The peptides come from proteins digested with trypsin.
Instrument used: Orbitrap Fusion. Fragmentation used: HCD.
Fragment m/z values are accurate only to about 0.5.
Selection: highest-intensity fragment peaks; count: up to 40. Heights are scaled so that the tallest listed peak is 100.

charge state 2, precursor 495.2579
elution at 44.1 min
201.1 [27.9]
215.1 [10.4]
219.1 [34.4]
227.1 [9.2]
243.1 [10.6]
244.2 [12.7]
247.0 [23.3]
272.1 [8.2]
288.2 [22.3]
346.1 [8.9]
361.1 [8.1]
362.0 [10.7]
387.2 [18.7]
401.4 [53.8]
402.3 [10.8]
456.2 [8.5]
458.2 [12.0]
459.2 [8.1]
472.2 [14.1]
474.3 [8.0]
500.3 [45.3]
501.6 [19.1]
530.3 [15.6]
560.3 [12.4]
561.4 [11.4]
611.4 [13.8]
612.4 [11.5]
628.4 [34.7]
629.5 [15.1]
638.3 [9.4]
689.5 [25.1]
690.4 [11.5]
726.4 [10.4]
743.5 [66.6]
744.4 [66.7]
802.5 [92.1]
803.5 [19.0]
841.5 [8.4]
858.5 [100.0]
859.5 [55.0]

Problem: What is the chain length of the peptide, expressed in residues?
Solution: Residues: 8.

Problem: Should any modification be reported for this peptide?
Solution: None to report.

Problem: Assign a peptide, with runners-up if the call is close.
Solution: MDDQVLLR
Confidence: firm
Other contenders: none close

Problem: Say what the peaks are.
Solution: y2 (288.2); y3 (401.4); y4 (500.3); y5 (628.4); y6 (743.5); y7 (858.5); b2 (247.0); b3 (362.0); y5-NH3 (611.4); y6-NH3 (726.4); y7-NH3 (841.5); b4-H2O (472.2); a2 (219.1); y3 M+1 (402.3); y5 M+1 (629.5); y7 M+1 (859.5)

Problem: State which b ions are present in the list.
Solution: b2 and b3.

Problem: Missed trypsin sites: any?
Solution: Missed cleavages: none.

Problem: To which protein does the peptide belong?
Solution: leucine--tRNA ligase (AT9943_LOCUS3502, A0A7G2E046), residues 361 to 368 (shared; other genes: 5).

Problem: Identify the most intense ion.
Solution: m/z 858.5: y7, the last 7 residues (DDQVLLR), charge 1+.